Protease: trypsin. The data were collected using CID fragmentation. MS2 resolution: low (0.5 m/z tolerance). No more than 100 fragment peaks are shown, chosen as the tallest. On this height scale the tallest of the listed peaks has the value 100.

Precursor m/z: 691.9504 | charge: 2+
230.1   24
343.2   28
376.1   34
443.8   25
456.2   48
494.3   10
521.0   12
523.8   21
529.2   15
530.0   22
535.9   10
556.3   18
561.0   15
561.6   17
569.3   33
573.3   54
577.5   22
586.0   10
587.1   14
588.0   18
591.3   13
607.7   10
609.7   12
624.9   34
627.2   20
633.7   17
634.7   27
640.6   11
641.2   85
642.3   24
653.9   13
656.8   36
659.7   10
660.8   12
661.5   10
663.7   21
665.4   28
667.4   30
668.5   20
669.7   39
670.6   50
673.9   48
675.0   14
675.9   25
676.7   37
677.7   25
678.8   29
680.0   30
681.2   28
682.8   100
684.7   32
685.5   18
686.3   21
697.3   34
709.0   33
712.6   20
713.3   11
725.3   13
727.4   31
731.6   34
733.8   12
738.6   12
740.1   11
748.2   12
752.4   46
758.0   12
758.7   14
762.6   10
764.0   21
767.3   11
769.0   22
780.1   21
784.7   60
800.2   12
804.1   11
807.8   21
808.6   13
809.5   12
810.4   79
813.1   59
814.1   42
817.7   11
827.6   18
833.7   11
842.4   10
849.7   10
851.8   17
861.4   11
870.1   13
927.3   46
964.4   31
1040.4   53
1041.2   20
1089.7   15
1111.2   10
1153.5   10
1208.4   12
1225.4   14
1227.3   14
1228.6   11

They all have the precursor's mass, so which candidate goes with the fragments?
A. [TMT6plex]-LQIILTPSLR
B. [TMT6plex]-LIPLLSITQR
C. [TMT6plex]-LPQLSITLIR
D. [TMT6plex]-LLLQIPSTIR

Option D.

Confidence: high
Matched peaks: 343.2 -> b1, 456.2 -> b2, 569.3 -> b3, 573.3 -> y5, 682.8 -> p-H2O²⁺, 686.3 -> y6, 697.3 -> b4, 810.4 -> b5, 927.3 -> y8, 1040.4 -> y9, 1041.2 -> y9 iso1